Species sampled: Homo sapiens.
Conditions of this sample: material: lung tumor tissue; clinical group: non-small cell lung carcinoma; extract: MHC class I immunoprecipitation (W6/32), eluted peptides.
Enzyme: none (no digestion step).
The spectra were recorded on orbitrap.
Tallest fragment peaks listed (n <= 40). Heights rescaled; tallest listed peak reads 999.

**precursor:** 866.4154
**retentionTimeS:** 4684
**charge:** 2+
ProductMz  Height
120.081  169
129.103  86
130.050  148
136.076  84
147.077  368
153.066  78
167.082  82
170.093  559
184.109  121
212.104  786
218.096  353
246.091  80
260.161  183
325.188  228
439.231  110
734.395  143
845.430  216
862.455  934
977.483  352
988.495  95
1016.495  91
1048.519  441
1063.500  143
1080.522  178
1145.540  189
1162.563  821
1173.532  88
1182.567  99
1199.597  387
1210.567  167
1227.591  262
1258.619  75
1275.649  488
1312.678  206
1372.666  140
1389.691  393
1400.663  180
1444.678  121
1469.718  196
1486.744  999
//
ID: NMPNLNADQRNGFIQ
Confidence: 0.99
Close rivals: none
Molecular formula: C72H114N24O24S
Theoretical neutral mass: 1730.8159 Da
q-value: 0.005
From protein: Immunoglobulin G-binding protein A (spa, P38507)
Neutral mass: 1730.816 Da
Stretches of unproven order: N1-M2, R10-F13
What each peak is: 147.077 y1 +Q, 260.161 y2 +I, 734.395 y6, 862.455 y7 +Q, 977.483 y8 +D, 1048.519 y9 +A, 1162.563 y10 +N, 1275.649 y11 +L, 1389.691 y12 +N, 1486.744 y13 +P, 246.091 b2 +NM, 130.050 y1-NH3, 845.430 y7-NH3, 1145.540 y10-NH3, 1258.619 y11-NH3, 1372.666 y12-NH3, 1469.718 y13-NH3, 218.096 a2, 184.109 internal PN-CO, 212.104 internal PN, 325.188 internal PNL, 439.231 internal PNLN, 120.081 immonium F